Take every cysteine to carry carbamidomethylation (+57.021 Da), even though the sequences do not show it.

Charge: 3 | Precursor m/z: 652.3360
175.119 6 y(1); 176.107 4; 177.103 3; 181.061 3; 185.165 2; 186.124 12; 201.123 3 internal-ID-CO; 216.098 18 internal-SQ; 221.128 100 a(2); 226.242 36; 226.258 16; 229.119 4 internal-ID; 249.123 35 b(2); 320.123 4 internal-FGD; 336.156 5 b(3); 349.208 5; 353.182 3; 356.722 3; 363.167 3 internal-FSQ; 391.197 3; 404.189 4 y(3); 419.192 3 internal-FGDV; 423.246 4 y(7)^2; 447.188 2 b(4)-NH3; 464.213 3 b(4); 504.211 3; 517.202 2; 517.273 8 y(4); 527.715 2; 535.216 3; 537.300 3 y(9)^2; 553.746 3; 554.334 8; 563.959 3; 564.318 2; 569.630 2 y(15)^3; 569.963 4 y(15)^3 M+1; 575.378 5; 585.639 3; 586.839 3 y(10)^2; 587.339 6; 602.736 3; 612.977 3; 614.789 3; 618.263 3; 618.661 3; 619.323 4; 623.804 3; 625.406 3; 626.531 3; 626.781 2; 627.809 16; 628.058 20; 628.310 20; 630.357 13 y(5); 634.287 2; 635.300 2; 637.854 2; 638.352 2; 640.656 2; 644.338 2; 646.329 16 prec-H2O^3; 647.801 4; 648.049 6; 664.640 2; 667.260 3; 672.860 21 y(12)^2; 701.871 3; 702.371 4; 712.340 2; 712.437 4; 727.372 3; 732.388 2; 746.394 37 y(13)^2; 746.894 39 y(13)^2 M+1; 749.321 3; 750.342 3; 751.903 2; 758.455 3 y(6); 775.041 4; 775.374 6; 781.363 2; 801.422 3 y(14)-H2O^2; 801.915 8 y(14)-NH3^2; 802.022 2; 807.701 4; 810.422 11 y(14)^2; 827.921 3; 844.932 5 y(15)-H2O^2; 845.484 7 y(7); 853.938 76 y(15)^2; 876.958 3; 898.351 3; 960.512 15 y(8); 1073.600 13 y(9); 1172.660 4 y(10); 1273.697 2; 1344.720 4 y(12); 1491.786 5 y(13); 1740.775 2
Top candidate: TFSQFGDVIDSKIINDR 0.99
Modifications: none; Formula: C86H135N23O29; Precursor error: +3.4 ppm; Share of listed intensity explained: 62%; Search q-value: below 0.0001

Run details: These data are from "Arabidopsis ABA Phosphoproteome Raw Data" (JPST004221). The sample originates from Arabidopsis thaliana. Sample details: strain: Col-0; genotype: wild type; material: root; treatment: abscisic acid (ABA); dose: 50 µM; time: 0 min; extract: phosphopeptide enrichment (HAMMOC). The peptides come from proteins digested with trypsin. Fragmentation: HCD; instrument: Q Exactive.